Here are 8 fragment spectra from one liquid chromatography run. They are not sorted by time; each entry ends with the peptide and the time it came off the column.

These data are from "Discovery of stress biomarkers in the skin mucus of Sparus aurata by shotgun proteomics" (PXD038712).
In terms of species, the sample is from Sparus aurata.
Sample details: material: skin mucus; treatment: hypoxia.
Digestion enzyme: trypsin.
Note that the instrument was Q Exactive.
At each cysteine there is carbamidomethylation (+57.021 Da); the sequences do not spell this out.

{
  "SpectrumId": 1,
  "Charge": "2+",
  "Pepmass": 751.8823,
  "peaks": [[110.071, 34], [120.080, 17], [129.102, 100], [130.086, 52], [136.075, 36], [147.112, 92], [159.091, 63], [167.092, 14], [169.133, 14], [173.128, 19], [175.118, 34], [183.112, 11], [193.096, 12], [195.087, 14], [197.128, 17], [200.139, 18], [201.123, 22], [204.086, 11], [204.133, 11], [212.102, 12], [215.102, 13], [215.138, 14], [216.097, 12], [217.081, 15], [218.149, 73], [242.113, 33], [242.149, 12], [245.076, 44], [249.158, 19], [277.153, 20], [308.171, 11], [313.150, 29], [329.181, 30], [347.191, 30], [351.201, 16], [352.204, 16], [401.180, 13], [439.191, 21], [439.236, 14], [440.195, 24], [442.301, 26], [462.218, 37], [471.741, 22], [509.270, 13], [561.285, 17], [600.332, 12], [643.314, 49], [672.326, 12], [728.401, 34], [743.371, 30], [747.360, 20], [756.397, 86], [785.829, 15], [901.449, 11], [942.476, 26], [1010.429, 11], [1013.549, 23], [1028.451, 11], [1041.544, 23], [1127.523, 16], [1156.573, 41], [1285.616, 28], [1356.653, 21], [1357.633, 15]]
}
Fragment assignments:
129.102	y1-H2O
130.086	y1-NH3
147.112	y1
159.091	W immonium
200.139	y2-H2O
201.123	y2-NH3
215.102	int(VD)
217.081	int(DE-CO)
218.149	y2
242.149	int(QI)
245.076	int(DE)
313.150	int(SPQ)
329.181	y3-H2O
347.191	y3
401.180	b4-NH3
462.218	y4
471.741	b8²⁺
561.285	y5
643.314	b6
728.401	a7
743.371	parent-NH3²⁺
747.360	y6
756.397	b7
942.476	b8
1013.549	a9
1041.544	b9
1156.573	b10
1285.616	b11
1356.653	b12
Assignment: RSSSPQIWVDEAK
Est. probability: 0.99
Eluted at 48.2 min

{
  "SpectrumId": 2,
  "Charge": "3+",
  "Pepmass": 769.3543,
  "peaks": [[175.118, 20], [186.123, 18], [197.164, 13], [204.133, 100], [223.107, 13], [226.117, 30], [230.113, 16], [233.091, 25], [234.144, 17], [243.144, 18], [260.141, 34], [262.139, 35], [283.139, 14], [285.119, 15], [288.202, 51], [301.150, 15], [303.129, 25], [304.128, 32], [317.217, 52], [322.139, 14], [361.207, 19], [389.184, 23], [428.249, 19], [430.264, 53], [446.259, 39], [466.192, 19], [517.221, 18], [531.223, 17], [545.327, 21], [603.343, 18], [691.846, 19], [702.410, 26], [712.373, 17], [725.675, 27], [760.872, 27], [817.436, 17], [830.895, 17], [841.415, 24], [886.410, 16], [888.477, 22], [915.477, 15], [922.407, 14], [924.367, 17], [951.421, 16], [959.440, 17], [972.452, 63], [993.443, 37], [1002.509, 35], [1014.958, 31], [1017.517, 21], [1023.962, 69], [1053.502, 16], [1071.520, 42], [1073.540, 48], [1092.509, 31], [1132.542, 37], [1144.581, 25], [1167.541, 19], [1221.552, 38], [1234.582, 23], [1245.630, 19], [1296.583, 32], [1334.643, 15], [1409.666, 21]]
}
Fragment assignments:
260.141	b2
262.139	y2
361.207	y3
389.184	b3
531.223	b8²⁺
603.343	y5
691.846	y12²⁺
702.410	y6
725.675	y18³⁺
817.436	y7
830.895	y14²⁺
886.410	y15-NH3²⁺
888.477	y8
924.367	b7
959.440	y16²⁺
1014.958	y17-H2O²⁺
1017.517	y9
1023.962	y17²⁺
1132.542	y10
1245.630	y11
Assignment: MKEEQYDHLDEADVNKVDK
Est. probability: 0.90
Further peaks fit a co-eluting peptide: KIENCNYAVELGK (2+), giving y2 204.133, y3 317.217, y4 446.259, y5 545.327, b7 922.407, b8 993.443, y9 1053.502, b9 1092.509, y10 1167.541, b10 1221.552, y11 1296.583, b11 1334.643, y12 1409.666
Eluted at 47.8 min

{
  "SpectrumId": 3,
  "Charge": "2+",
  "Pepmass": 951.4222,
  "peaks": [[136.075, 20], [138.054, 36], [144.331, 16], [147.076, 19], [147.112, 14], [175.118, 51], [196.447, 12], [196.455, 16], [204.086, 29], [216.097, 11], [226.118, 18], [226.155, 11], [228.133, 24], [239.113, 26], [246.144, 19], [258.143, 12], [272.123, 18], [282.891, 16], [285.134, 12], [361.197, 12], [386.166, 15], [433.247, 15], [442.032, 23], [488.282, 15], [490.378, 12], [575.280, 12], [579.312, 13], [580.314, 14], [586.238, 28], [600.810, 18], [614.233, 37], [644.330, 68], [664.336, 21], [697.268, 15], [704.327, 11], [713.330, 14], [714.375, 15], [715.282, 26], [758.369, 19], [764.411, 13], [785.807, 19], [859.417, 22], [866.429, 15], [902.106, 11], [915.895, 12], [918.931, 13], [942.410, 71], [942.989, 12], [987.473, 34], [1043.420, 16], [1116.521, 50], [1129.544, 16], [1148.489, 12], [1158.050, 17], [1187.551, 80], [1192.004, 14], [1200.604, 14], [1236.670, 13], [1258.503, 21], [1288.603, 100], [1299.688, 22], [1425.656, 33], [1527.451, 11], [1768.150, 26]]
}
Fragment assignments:
175.118	y1
216.097	b3
239.113	int(TH)
361.197	y2
586.238	a6
614.233	b6
644.330	y4
697.268	b7-H2O
704.327	y11-H2O²⁺
713.330	y11²⁺
715.282	b7
758.369	y5
859.417	y6
915.895	y15²⁺
942.410	parent-H2O²⁺
987.473	y7
1043.420	b10
1116.521	y8
1187.551	y9
1258.503	b12
1288.603	y10
1425.656	y11
Assignment: AGSCTHTAEQTNPWWR
Est. probability: 0.99
Eluted at 63.6 min

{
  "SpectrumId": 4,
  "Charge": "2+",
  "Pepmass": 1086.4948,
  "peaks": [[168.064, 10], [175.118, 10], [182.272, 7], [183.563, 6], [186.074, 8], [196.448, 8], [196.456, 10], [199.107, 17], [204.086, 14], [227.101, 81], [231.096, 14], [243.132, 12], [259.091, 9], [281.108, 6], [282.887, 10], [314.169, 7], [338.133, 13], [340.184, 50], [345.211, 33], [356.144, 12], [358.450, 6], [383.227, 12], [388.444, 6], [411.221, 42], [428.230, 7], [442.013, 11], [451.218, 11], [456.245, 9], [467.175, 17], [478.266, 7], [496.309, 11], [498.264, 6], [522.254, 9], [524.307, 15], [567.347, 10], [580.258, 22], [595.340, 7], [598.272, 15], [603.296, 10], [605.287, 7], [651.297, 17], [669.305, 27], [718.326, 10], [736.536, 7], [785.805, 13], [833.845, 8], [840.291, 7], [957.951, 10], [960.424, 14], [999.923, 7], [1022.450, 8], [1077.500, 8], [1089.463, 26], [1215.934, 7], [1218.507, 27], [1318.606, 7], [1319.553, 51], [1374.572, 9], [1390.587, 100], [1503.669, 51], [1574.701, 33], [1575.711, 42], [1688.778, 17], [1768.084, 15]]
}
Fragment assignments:
199.107	int(PT)
227.101	int(EP)
231.096	a2
243.132	int(EL)
259.091	b2
314.169	int(ELA)
338.133	b3-H2O
340.184	int(PEL)
345.211	y3
356.144	b3
411.221	int(PELA)
456.245	y4-H2O
467.175	b4-H2O
524.307	int(PELAI)
580.258	b5-H2O
595.340	int(PELAIA)
598.272	b5
603.296	y5
651.297	b6-H2O
669.305	b6
718.326	y6
960.424	y8
1089.463	y9
1218.507	y10
1319.553	y11
1390.587	y12
1503.669	y13
1574.701	y14
1575.711	y14+i
Assignment: EEPELAIATEENQDEEPTK
Est. probability: 0.99
Eluted at 75.1 min

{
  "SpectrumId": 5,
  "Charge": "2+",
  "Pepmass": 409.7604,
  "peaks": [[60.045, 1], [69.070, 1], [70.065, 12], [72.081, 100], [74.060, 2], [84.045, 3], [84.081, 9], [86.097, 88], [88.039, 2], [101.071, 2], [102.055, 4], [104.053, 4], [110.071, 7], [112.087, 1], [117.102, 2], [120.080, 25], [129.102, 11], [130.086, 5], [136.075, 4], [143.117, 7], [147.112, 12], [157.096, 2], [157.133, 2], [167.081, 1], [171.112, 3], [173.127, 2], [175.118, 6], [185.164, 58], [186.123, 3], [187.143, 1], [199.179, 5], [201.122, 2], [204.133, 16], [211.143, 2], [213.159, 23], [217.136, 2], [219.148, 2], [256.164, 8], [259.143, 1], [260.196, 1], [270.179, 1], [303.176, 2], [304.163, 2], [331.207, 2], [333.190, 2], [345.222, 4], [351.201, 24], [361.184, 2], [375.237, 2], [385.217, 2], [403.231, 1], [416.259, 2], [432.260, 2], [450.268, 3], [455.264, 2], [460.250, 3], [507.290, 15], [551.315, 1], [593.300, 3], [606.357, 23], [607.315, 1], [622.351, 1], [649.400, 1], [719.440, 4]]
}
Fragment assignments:
72.081	V immonium
84.081	K-NH3 immonium
86.097	L/I immonium
120.080	F immonium
129.102	y1-H2O
130.086	y1-NH3
147.112	y1
157.096	int(VG)
185.164	a2
186.123	y2-H2O
204.133	y2
213.159	b2
256.164	int(VGV)
270.179	int(LVG)
304.163	int(GVF)
333.190	y3-H2O
351.201	y3
361.184	int(GVFG)
403.231	int(VGVF)
432.260	y4-H2O
450.268	y4
507.290	y5
606.357	y6
719.440	y7
Assignment: VLVGVFGK
Est. probability: 0.99
Eluted at 73.8 min

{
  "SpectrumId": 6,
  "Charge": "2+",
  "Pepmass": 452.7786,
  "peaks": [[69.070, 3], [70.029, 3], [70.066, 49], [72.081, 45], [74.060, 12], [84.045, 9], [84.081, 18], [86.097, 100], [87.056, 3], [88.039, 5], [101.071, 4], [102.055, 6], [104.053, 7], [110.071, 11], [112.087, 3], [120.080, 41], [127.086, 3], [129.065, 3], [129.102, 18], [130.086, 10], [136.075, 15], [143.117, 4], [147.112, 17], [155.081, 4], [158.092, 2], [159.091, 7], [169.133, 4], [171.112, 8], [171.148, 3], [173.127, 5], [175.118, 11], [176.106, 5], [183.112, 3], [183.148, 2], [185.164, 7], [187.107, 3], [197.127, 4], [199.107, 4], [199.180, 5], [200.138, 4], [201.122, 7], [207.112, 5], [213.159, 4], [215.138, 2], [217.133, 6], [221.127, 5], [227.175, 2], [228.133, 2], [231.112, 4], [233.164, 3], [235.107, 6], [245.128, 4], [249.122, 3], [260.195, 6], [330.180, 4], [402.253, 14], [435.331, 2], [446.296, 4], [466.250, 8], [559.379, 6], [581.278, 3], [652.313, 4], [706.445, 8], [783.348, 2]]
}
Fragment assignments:
70.066	P immonium
72.081	V immonium
74.060	a1
84.081	K-NH3 immonium
86.097	L/I immonium
120.080	F immonium
129.102	y1-H2O
130.086	y1-NH3
147.112	y1
171.112	a2
173.127	int(LS-CO)
183.112	int(LS-H2O)
185.164	int(VL-CO)
187.107	int(SV)
199.107	b2
201.122	int(LS)
213.159	int(VL)
215.138	y4-NH3²⁺
217.133	int(PF-CO)
245.128	int(PF)
260.195	y2
402.253	y7²⁺
446.296	y4
559.379	y5
706.445	y6
Assignment: TPFLSVLK
Est. probability: 0.99
Eluted at 95.3 min

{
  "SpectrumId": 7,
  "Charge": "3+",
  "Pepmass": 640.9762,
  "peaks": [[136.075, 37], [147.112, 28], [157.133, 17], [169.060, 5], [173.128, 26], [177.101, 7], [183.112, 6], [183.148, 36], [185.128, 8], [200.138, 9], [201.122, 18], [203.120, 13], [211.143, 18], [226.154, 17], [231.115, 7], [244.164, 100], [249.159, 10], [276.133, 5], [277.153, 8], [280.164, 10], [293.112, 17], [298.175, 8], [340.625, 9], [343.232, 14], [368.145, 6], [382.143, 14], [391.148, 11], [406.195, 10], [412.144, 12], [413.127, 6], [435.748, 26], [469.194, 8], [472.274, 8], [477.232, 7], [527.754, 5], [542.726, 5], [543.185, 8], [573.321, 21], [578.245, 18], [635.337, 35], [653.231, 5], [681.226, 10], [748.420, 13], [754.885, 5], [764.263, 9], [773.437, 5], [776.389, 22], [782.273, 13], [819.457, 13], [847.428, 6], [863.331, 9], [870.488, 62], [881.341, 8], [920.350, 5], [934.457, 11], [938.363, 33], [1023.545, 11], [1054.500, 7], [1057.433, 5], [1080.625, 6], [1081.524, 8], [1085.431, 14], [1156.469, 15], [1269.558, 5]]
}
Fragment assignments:
136.075	Y immonium
147.112	y1
157.133	int(AI-CO)
169.060	b2-NH3
173.128	int(TV-CO)
183.112	int(TV-H2O)
185.128	int(AI)
201.122	int(TV)
226.154	y2-H2O
244.164	y2
249.159	int(IY-CO)
276.133	int(GFA)
277.153	int(IY)
293.112	int(YE)
340.625	b6-H2O²⁺
343.232	y3
391.148	b7-H2O²⁺
406.195	int(IYE)
412.144	b4-H2O
413.127	b4-NH3
469.194	b9-H2O²⁺
472.274	y4
477.232	int(AIYE)
542.726	b10-H2O²⁺
543.185	b5-H2O
578.245	b11-H2O²⁺
635.337	y5
681.226	b6-NH3
748.420	y6
782.273	b7-NH3
819.457	y7
881.341	b8-NH3
938.363	b9-NH3
1023.545	y9
1085.431	b10-NH3
1156.469	b11-NH3
1269.558	b12-NH3
Assignment: QGEDMHTVGFAIYEVPK
Est. probability: 0.99
Eluted at 103.5 min

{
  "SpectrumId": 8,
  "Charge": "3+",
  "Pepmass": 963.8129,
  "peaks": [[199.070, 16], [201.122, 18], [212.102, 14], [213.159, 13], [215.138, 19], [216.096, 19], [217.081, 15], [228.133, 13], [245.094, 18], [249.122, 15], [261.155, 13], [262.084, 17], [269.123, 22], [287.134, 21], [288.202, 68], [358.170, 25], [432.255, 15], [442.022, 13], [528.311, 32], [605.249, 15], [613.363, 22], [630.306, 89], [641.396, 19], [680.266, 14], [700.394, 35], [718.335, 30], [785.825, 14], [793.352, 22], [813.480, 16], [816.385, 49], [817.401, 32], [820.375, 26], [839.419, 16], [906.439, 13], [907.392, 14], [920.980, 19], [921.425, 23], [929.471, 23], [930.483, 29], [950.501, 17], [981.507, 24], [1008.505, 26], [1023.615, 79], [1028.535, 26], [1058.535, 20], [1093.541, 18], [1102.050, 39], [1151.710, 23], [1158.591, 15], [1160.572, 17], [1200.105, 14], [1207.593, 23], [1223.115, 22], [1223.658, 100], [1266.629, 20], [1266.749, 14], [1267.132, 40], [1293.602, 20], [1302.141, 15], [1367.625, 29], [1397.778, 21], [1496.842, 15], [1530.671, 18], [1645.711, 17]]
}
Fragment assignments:
269.123	b3-H2O
287.134	b3
288.202	y2
358.170	b4
613.363	y5
700.394	y6
813.480	y7
921.425	b9
1023.615	y9
1058.535	y18²⁺
1093.541	y19-NH3²⁺
1102.050	y19²⁺
1151.710	y10
1158.591	y20²⁺
1223.115	y21²⁺
1266.629	y22²⁺
1267.132	y22²⁺+i
1302.141	y23²⁺
1397.778	y12
1496.842	y13
Assignment: ASQASELSFENNDVMDKPIISPLDLR
Est. probability: 0.99
Eluted at 136.6 min